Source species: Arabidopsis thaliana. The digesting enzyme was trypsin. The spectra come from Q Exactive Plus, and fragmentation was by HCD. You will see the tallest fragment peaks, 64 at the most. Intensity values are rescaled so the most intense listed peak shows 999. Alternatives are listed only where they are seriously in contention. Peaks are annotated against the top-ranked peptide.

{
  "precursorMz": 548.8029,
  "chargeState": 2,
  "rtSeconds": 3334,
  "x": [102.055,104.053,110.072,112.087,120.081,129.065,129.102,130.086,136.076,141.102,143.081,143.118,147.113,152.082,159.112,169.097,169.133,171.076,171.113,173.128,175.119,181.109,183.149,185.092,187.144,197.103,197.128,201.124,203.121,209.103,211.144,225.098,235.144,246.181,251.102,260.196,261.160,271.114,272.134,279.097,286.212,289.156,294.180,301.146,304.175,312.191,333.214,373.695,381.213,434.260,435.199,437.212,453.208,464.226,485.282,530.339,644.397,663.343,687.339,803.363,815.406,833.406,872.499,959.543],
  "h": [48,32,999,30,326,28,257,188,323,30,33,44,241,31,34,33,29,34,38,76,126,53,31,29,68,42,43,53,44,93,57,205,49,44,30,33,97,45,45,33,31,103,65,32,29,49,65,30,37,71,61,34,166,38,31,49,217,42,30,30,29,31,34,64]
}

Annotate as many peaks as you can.
- 147.113: y1 +K
- 246.181: y2 +V
- 333.214: y3 +S
- 434.260: y4 +T
- 644.397: y6 +PL
- 959.543: y9 +SLD
- 225.098: b2 +HS
- 453.208: b4 +LD
- 663.343: b6 +PL
- 129.102: y1-H2O
- 130.086: y1-NH3
- 435.199: b4-H2O
- 373.695: b7-H2O^2+
- 197.103: a2
- 173.128: internal-SL-CO
- 183.149: internal-PL-CO
- 201.124: internal-SL
- 211.144: internal-PL
- 294.180: internal-PLT-H2O
- 312.191: internal-PLT
- 110.072: immonium H

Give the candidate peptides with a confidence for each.
HSLDPLTSVK - 99%

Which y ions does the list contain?
y1, y2, y3, y4, y6 and y9.

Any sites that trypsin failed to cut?
None present.

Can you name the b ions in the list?
b2, b4 and b6.